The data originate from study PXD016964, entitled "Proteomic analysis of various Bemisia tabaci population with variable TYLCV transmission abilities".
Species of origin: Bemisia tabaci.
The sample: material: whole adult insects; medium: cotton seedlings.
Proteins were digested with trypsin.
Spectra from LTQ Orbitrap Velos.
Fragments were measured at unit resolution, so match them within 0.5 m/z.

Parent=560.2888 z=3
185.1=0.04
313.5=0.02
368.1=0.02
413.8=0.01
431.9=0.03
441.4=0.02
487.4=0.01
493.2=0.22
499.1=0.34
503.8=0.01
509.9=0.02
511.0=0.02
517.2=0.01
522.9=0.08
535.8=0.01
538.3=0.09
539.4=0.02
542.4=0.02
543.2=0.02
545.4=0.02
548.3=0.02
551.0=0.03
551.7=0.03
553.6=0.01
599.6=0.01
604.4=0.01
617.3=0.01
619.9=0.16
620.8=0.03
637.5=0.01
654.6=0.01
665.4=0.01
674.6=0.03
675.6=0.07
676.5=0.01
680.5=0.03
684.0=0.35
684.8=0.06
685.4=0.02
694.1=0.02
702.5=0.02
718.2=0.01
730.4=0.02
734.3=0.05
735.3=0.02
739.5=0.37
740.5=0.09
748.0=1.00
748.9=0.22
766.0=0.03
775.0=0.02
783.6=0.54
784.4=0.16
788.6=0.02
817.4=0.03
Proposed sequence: IAQQYGGVKPEEMTK
Probability: 99%
Could also be: none
Modifications: none
Theoretical neutral mass: 1677.8396 Da
Error: +3.0 ppm
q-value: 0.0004
Protein: ATP synthase-coupling factor 6, mitochondrial (BEMITA_LOCUS10584, A0A9P0AHL8)
Neutral mass: 1677.845 Da
Residues the ladder does not order: G7-V8, P10-K15
Ion assignments: b2 at 185.1; y7^2+ at 431.9; y13^3+ at 499.1; y9^2+ at 509.9; y14^3+ at 522.9; y10^2+ at 538.3; y11^2+ at 619.9; y12^2+ at 684.0; y6 at 734.3; y6 iso1 at 735.3; y13^2+ at 748.0; y14^2+ at 783.6; b8 at 817.4